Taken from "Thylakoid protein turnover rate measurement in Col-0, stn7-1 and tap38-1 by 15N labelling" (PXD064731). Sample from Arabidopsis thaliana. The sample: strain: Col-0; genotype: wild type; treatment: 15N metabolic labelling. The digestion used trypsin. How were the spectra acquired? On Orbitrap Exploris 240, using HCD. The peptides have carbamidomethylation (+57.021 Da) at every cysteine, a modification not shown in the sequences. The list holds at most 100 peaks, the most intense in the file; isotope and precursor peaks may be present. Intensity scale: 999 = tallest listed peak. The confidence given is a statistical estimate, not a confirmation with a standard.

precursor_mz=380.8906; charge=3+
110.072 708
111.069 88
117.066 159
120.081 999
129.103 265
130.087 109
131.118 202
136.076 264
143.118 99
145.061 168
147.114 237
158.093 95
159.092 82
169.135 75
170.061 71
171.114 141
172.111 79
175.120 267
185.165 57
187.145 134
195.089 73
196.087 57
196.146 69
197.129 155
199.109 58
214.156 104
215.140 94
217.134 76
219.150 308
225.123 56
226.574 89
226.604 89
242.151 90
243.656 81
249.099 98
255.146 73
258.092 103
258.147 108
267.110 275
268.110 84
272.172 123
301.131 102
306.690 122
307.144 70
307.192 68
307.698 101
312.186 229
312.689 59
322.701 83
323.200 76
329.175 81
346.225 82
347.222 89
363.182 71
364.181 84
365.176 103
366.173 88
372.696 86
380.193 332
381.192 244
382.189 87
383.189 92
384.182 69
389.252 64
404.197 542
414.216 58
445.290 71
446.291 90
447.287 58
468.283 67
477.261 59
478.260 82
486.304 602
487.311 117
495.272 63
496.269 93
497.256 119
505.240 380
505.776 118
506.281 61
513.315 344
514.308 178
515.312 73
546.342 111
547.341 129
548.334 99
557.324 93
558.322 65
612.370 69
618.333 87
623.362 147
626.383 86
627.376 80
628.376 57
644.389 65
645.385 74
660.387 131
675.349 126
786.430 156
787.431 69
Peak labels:
175.120,y(1)
389.252,y(3)
486.304,y(4)
243.656,y(4)^2
623.362,y(5)
312.186,y(5)^2
786.430,y(6)
242.151,b(2)
158.093,y(1)-17
505.776,y(8)-17^2
225.123,b(2)-17
214.156,a(2)
414.216,internal-IYH
110.072,H immonium
136.076,Y immonium
312.689,y(5)^2 M+1
487.311,y(4) M+1
506.281,y(8)-17^2 M+1
787.431,y(6) M+1
Best candidate: LQIYHPTLR
Confidence: confident
Monoisotopic mass: 1139.6451 Da
Mass error: +4.2 ppm
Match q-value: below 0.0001